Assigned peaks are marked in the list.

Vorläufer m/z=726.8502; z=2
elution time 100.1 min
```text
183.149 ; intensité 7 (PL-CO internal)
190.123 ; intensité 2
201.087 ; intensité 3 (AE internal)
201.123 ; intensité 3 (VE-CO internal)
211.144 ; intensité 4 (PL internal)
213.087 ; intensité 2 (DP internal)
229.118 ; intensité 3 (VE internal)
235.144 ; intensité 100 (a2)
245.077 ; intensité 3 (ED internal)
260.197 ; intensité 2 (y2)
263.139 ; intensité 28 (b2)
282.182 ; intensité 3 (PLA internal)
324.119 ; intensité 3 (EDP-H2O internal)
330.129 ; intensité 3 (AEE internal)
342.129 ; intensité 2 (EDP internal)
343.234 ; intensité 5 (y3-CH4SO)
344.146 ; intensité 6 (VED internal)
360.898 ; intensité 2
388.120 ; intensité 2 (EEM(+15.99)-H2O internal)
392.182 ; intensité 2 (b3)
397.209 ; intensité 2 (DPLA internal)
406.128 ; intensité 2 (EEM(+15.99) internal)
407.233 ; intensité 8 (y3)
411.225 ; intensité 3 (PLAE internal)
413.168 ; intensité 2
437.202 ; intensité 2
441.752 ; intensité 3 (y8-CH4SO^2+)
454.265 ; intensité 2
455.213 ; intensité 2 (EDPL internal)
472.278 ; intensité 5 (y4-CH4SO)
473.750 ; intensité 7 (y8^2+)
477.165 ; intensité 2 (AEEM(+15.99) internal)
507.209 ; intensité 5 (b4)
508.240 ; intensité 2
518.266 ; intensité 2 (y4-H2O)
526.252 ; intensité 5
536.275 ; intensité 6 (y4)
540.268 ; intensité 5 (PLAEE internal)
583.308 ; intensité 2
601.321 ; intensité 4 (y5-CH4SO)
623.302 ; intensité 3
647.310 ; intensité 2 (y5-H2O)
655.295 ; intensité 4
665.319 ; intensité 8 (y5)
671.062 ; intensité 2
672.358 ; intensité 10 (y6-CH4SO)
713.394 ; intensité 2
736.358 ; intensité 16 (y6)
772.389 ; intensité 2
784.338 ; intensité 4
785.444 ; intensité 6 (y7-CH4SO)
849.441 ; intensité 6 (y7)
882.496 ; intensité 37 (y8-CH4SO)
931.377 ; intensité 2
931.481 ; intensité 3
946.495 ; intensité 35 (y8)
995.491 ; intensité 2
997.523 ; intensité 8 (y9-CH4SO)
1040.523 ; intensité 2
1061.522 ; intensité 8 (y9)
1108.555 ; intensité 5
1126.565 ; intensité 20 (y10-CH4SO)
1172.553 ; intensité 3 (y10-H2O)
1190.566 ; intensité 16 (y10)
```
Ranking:
1. YVEDPLAEEM(+15.99)LK - 99%
Monoisotopic mass: 1451.6854 Da
Matched intensity: 89%
Backbone bonds with an ion: 9 of 11
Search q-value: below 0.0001
Organism: Chlorobaculum tepidum
Observed mass: 1451.686 Da
Order taken from the database: Y1-V2, L11-K12

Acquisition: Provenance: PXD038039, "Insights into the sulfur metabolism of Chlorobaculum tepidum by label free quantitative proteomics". Sample species: Chlorobaculum tepidum TLS. Experimental condition: material: whole cell lysate; time: 20 hours post incubation. Protein cleavage by trypsin. Which fragmentation method? HCD.